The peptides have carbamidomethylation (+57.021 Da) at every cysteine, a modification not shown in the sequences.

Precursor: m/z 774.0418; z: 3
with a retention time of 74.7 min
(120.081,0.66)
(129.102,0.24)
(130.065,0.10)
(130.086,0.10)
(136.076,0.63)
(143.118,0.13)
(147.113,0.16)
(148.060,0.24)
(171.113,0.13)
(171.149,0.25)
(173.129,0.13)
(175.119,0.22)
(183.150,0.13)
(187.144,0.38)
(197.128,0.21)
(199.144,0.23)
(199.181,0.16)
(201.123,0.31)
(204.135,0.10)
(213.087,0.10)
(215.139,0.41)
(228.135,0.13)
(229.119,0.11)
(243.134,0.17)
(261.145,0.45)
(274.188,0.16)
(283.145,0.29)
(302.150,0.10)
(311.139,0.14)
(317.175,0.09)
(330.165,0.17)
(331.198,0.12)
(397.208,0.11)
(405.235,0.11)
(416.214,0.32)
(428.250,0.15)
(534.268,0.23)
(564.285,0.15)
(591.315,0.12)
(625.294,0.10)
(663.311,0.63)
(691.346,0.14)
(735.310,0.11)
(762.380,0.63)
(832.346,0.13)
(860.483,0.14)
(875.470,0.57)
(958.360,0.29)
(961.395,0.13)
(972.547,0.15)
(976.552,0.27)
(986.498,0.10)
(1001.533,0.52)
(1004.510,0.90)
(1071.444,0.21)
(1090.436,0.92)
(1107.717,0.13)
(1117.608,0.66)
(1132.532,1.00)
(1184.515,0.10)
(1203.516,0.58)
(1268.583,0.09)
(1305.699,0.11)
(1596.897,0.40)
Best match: KQDMVDDEELIELVEMEVR (almost certain)
Precursor mass error: +2.7 ppm | Backbone bonds with an ion: 11 of 18 | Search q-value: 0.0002 | Observed mass: 2319.104 Da
Interpreted peaks: b2-H2O++ at 120.081, y1 at 175.119, y2 at 274.188, y4 at 534.268, y5 at 663.311, y6 at 762.380, b7 at 832.346, y7 at 875.470, b8 at 961.395, y8-H2O at 986.498, y8 at 1004.510, b9 at 1090.436, y9 at 1117.608, b10 at 1203.516

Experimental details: The digestion used trypsin. The instrument in this experiment was Orbitrap Exploris 480.